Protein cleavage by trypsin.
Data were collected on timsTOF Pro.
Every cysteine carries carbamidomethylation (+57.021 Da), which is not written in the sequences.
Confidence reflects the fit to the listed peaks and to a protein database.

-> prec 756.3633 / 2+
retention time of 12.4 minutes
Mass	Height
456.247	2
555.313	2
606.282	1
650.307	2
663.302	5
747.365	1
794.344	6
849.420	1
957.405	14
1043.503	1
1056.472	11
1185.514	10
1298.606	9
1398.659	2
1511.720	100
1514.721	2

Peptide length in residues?
13 amino acid residues.

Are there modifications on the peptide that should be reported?
No reportable modification.

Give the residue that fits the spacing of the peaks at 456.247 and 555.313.
The step is 99.066; valine (V) has residue mass 99.068 and matches it.

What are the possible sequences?
  GGVLEVYMGHYMR [99%]

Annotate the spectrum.
606.282 [y4], 663.302 [y5], 794.344 [y6], 957.405 [y7], 1056.472 [y8], 1185.514 [y9], 1298.606 [y10], 456.247 [b5], 555.313 [b6], 849.420 [b8], 1043.503 [b10], 747.365 [parent-H2O^2], 1511.720 [parent]